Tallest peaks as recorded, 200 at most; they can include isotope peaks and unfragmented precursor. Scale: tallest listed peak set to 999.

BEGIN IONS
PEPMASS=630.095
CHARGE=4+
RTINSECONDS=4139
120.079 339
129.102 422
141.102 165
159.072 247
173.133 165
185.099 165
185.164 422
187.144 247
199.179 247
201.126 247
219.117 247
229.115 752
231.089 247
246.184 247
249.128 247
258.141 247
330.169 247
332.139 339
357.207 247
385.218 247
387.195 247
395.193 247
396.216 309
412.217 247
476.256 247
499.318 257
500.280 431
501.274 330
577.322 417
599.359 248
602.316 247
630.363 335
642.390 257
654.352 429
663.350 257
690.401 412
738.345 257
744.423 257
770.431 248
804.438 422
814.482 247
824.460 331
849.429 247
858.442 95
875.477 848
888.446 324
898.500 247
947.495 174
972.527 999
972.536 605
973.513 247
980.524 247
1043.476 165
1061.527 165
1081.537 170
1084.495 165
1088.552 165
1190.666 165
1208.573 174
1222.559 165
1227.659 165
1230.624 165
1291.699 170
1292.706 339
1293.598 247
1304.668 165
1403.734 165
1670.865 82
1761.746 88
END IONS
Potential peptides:
  VETGVLKPGM(ox)VVTFAPANLTTEVK	0.90
Calculated monoisotopic mass: 2516.3560 Da
Bond coverage: 11 of 23
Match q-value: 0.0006
Neutral mass: 2516.351 Da
What each peak is:
  246.184 y2
  577.322 y5
  690.401 y6
  804.438 y7
  875.477 y8
  972.536 y9
  1190.666 y11
  1291.699 y12
  229.115 b2
  330.169 b3
  387.195 b4
  129.102 y1-H2O
  357.207 y3-H2O
  858.442 y8-NH3
  201.126 a2
  120.079 immonium F

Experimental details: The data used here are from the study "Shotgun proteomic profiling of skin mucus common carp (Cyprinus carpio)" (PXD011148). The sample was sourced from Cyprinus carpio. Conditions of this sample: material: skin mucus; treatment: non-exposed control; group: non-exposed control. The peptides come from proteins digested with trypsin. Which instrument? TripleTOF 5600.